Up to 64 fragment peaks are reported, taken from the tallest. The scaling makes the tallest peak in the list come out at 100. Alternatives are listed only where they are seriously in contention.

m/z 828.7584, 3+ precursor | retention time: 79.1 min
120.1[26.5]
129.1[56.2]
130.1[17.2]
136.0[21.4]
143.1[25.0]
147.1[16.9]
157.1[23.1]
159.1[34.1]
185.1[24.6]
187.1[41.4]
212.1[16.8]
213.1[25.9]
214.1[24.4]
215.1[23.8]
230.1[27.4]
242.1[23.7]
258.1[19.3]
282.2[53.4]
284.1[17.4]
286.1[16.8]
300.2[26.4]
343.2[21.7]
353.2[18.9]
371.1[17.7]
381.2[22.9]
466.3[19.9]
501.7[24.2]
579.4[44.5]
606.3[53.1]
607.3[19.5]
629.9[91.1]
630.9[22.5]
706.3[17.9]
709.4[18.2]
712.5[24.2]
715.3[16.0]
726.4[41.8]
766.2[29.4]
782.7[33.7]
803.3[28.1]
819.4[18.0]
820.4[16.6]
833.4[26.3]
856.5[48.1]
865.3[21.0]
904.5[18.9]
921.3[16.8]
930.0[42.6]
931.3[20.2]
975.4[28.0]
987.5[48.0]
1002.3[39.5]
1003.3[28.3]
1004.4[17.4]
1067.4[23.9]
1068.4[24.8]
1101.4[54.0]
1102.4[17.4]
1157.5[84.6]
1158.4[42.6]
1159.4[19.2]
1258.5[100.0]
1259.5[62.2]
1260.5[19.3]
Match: AIE(+57.02)QGPYDAVILPGGLGGANNLC(+57.02)K - 25%; alternatively (+57.02)-AIEQGPYDAVILPGGLGGANNLC(+57.02)K - 10%
Labelled peaks (top candidate):
y1-H2O 129.1
imm Y 136.0
y1 147.1
a2 157.1
b2 185.1
a3 343.2
b3-H2O 353.2
b3 371.1
y12++ 579.4
y8 833.4
b8 931.3
b9 1002.3
b10 1101.4
b10 M+1 1102.4
y12 1157.5
y12 M+1 1158.4

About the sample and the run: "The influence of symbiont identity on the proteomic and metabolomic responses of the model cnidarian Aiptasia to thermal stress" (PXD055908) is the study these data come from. The biological source of the sample is Exaiptasia diaphana. Sample conditions: material: host tissue fraction (symbionts removed). Peptides were produced with trypsin as the protease. How were the spectra acquired? On Orbitrap Fusion Lumos, using HCD. Fragments were measured at unit resolution, so match them within 0.5 m/z.